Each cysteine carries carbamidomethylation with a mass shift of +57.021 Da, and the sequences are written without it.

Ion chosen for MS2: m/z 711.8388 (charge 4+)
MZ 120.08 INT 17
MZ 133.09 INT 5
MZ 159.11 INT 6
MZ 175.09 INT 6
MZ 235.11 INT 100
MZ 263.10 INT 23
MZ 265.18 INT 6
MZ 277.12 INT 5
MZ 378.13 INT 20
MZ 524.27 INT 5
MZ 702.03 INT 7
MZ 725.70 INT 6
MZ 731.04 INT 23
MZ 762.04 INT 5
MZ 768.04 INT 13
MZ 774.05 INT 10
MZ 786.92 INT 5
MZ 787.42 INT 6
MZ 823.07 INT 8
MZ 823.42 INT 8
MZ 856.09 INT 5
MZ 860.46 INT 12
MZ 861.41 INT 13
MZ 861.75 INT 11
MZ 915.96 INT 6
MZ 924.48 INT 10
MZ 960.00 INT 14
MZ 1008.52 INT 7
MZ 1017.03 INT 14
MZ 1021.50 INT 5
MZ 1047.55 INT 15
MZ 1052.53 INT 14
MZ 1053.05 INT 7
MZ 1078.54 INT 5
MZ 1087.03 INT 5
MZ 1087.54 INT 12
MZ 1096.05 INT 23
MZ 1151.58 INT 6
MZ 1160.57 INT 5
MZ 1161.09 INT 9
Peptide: DFDFESANAQFNK(+4.03)EEIDR(+6.02)EFHNK(+4.03), probability 0.99
Mods: a SILAC label on K13, a heavy SILAC label on R18 and a SILAC label on K23 | Calculated mass: 2843.3334 Da | Share of listed intensity explained: 77% | Bonds covered: 11 of 22 | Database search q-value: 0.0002 | From protein: Protein LSM14 homolog A (LSM14A, Q8ND56) | Species: Homo sapiens | Observed mass: 2843.326 Da | Stretches of unproven order: D1-F2, N12-H21, N22-K23
Annotation: imm F = 120.08, a2 = 235.11, b2 = 263.10, y2 = 265.18, internal-FE = 277.12, b3 = 378.13, y17^3 = 702.03, y18^3 = 731.04, y19^3 = 774.05, y12^2 = 786.92, y12^2 13C = 787.42, y20^3 = 823.07, y13^2 = 860.46, y21^3 = 861.41, y14-NH3^2 = 915.96, y14^2 = 924.48, y15^2 = 960.00, y16-NH3^2 = 1008.52, y16^2 = 1017.03, y17^2 = 1052.53, y18-H2O^2 = 1087.03, y18-NH3^2 = 1087.54, y18^2 = 1096.05, y19-H2O^2 = 1151.58, y19^2 = 1160.57

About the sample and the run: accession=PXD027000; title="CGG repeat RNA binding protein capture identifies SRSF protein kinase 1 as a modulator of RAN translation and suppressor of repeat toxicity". Source organism: Homo sapiens. Experimental condition: strain: HEK293T; material: cells; extract: FLAG pull-down of PP7-tagged RNA. The peptides come from proteins digested with trypsin. The instrument was Orbitrap Fusion, and the fragmentation method was HCD.